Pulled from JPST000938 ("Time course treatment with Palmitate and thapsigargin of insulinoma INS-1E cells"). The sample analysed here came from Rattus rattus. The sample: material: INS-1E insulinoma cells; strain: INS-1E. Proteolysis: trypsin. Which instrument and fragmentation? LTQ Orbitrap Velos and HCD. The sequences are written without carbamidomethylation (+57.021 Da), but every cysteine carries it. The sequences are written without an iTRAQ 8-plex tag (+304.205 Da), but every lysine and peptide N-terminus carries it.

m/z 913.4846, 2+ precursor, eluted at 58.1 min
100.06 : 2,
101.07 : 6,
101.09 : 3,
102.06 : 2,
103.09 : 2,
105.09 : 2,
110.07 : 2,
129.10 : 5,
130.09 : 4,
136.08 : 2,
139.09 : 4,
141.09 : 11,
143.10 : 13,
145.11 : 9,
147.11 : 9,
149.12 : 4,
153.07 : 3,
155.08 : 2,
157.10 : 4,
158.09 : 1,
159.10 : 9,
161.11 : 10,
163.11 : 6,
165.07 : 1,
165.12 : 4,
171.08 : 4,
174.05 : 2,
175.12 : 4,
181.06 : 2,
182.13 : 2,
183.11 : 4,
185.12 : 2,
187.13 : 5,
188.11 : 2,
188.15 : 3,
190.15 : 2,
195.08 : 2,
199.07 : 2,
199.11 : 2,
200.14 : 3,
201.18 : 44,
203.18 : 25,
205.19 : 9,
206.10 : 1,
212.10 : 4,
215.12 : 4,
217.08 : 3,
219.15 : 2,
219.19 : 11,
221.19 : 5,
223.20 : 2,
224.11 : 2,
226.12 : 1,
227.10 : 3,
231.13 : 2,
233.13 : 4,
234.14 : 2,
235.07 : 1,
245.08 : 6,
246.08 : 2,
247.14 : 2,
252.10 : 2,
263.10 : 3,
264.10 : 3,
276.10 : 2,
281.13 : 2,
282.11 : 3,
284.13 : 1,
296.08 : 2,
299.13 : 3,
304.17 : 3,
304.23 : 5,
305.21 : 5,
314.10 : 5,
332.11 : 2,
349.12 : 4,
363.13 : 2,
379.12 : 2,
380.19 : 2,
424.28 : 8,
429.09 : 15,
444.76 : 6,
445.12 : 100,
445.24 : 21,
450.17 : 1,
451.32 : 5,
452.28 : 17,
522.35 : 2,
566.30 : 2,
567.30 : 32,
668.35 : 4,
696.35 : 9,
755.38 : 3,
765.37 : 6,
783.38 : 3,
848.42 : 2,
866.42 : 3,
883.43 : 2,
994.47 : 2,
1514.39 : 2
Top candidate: FDESM[+15.9949]QVFAK
How sure: 90%
Modifications: oxidation on M5
Chemical formula: C68[13C]14H128N18[15N]2O24S
Error: +0.3 ppm
Share of listed intensity explained: 18%
Backbone bonds with an ion: 6 of 9
Observed mass: 1824.955 Da
What each peak is: y1 = 451.32 | y2 = 522.35 | b1 = 452.28 | b2 = 567.30 | b3 = 696.35 | b4 = 783.38 | b4-H2O = 765.37 | b5-CH4SO = 866.42 | b6-CH4SO = 994.47 | a1 = 424.28 | a3 = 668.35 | a4 = 755.38 | Imm-Q = 101.07 | Imm-E = 102.06 | intact tag = 305.21